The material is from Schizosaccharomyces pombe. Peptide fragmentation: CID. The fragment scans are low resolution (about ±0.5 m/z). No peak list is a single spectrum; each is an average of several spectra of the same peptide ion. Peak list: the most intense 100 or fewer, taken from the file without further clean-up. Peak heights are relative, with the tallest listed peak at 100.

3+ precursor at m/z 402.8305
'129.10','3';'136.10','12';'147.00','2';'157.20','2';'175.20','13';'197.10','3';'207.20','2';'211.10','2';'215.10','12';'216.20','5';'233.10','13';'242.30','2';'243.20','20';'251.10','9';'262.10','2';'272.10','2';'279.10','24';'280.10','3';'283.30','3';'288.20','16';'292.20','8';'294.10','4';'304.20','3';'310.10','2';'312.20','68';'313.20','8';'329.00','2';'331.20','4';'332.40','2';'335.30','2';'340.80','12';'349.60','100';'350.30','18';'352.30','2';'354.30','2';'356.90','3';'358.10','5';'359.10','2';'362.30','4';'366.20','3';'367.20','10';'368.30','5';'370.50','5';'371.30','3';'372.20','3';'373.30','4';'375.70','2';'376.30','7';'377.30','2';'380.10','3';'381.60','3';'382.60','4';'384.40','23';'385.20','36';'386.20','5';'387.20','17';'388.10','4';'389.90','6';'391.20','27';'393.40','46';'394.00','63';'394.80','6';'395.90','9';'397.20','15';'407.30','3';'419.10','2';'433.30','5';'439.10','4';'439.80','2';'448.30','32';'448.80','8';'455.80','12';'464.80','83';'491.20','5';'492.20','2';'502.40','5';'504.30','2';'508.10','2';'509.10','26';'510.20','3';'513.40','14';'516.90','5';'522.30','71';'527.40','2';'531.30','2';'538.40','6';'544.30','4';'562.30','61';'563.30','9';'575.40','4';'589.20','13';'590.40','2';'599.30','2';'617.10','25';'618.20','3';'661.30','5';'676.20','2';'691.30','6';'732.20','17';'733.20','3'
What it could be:
- YDDDDRDHR | 99%
Modifications: none
Calculated mass: 1205.4697 Da
Explained intensity: 49%
Bonds covered: 7 of 8
Organism: Schizosaccharomyces pombe
Residues the ladder does not order: R6-D7
Labelled peaks: {"349.60": "y5++", "464.80": "y7++", "522.30": "y8++", "312.20": "y2", "394.00": "b3", "448.30": "b7++", "509.10": "b4", "279.10": "b2", "397.20": "precursor-H2O+++", "513.40": "y8-H2O++", "175.20": "y1", "136.10": "immonium Y", "340.80": "y5-H2O++", "455.80": "y7-H2O++", "251.10": "a2", "292.20": "y4++", "510.20": "b4 iso1"}